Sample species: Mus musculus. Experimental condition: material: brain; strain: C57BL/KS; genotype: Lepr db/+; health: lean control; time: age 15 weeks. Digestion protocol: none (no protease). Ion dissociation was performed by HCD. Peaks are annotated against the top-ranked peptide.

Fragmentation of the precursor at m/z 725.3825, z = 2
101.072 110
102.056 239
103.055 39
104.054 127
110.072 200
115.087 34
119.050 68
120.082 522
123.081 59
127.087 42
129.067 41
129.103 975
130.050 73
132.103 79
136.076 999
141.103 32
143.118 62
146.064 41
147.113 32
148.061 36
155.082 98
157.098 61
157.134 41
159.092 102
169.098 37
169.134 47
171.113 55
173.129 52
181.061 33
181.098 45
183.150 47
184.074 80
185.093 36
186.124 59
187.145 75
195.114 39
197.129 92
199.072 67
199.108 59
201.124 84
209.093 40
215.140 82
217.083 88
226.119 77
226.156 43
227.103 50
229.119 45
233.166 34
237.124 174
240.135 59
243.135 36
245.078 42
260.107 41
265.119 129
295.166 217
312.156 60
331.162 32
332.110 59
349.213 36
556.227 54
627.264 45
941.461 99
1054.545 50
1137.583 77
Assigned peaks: imm Y 136.076, imm E 102.056, y2+ 295.166, imm Q 101.072, b9+ 941.461, a2+ 197.129, y1+ 132.103, b11-H2O+ 1137.583, b3+ 312.156, internal SED 332.110, b5+ 556.227, b10+ 1054.545, b6+ 627.264
Match: [-17.0265]-QLSEDASKVITYL
Assignment confidence: 0.99
Molecular formula: C65H104N14O23 | Precursor mass error: +7.3 ppm | Cleavages seen: 7 of 12 | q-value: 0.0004 | Source protein: Secretogranin-2 (Scg2, Q03517) | Protein positions: 304-316 | Taxon: Mus musculus | Measured neutral mass: 1448.750 Da